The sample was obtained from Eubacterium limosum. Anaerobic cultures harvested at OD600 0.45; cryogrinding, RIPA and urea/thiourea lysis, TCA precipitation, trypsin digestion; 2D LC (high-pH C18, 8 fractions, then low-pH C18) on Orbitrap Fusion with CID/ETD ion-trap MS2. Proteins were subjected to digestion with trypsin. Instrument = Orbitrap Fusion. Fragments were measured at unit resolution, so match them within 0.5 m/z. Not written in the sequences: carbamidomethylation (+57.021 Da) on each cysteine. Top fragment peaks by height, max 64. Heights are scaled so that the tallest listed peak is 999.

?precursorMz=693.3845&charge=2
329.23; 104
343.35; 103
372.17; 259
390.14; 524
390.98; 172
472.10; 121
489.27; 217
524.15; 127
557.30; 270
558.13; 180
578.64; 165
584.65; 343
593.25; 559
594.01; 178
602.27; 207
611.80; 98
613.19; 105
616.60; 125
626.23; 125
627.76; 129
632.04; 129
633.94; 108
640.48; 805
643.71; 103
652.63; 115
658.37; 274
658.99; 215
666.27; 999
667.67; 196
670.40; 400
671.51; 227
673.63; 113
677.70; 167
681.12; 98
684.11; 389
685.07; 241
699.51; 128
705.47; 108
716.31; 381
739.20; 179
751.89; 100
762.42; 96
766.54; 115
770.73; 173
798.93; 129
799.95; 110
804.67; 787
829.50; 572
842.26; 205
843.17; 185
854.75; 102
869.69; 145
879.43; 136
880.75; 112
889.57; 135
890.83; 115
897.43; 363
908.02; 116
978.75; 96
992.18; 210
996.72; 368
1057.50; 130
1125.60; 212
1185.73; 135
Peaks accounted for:
- 390.14: y3+
- 489.27: y4+
- 602.27: y5+
- 716.31: y6+
- 829.50: y7+
- 1057.50: y9+
- 1185.73: y10+
- 593.25: y10++
- 329.23: b3+
- 557.30: b5+
- 670.40: b6+
- 897.43: b8+
- 996.72: b9+
- 1125.60: b10+
- 372.17: y3-H2O+
- 879.43: b8-H2O+
- 684.11: parent-H2O++
- 390.98: y3+ 13C
- 671.51: b6+ 13C
Plausible peptides: {"TVQDILNIVENK": "99%"}
PTMs: none; Calculated mass: 1384.7562 Da; Mass error: -1.3 ppm; Stretches of unproven order: T1-V2, D4-I5, N11-K12